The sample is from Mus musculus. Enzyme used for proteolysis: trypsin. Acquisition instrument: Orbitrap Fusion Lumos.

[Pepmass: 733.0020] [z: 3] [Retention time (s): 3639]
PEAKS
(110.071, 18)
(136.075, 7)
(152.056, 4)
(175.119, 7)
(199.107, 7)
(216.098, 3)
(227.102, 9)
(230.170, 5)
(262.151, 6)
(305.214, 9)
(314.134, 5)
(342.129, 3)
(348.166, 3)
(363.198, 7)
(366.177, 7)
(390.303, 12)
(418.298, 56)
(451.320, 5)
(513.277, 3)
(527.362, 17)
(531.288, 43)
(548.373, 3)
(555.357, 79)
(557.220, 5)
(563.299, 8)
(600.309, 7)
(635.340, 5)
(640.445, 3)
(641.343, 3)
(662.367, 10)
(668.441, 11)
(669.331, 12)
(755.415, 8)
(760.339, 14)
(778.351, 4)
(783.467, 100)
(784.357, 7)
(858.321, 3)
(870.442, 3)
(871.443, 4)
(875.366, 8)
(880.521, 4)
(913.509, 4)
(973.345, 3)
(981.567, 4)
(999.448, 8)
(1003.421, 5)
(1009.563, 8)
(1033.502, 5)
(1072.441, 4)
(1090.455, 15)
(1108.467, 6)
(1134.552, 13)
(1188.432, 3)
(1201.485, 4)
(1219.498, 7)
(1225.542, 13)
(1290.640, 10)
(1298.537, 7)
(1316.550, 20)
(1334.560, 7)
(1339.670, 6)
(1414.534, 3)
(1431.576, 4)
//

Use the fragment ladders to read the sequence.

Charge 3+ and m/z 733.0020 put the neutral mass of the precursor at 2195.984 Da.

Reading from the C-terminal end, the y series starts at water plus a proton (19.018):
y1 175.119: +156.101 = R
y2 262.151: +87.032 = S
y3 363.198: +101.047 = T
y5 531.288: +168.090 = a gap that could be A + P
y(n) 858.321: +327.033 = residues not identified by this step
y(n) 973.345: +115.024 = D
y(n) 1188.432: +215.087 = a gap that could be N + T, or Q + S
y(n) 1414.534: +226.102 = a gap that could be E + P
From the final y ion to the whole peptide (MH+): 782.46 = residues not identified by this step

Starting from a proton (1.007), the b series reads from the N-terminus:
b1 418.298: +417.291 = L/I with the terminal +304.21
b2 555.357: +137.059 = H
b3 668.441: +113.084 = L/I
b4 783.467: +115.026 = D
b5 880.521: +97.054 = P
b6 1009.563: +129.042 = E
b(n) 1339.670: +330.107 = residues not identified by this step

Partial sequence: [+304.2071]-LHLDPE<215.087>D<327.033><168.090>TSR. Any L could be I.

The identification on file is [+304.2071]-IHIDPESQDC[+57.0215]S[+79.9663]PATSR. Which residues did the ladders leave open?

SQ accounts for the 215.087 gap (calc. 215.091).
C[+57.0215]S[+79.9663] accounts for the 327.033 gap (calc. 327.029).
PA accounts for the 168.090 gap (calc. 168.090).
The peptide's calculated mass is 2195.984 Da.

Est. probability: 0.99
Assignments: [(175.119, "y1"), (262.151, "y2"), (363.198, "y3"), (531.288, "y5"), (858.321, "y7"), (973.345, "y8"), (1188.432, "y10"), (1414.534, "y12"), (418.298, "b1"), (555.357, "b2"), (668.441, "b3"), (783.467, "b4"), (880.521, "b5"), (1009.563, "b6"), (1339.670, "b9"), (513.277, "y5-H2O"), (600.309, "y6-H3PO4"), (760.339, "y7-H3PO4"), (875.366, "y8-H3PO4"), (1003.421, "y9-H3PO4"), (1090.455, "y10-H3PO4"), (1219.498, "y11-H3PO4"), (1316.550, "y12-H3PO4"), (1431.576, "y13-H3PO4"), (390.303, "a1"), (527.362, "a2"), (640.445, "a3"), (981.567, "a6"), (199.107, "int. PE-CO"), (216.098, "int. SQ"), (227.102, "int. PE"), (314.134, "int. PES"), (342.129, "int. DPE"), (366.177, "int. HID"), (557.220, "int. PESQD"), (110.071, "Imm-H"), (305.214, "cleaved tag")]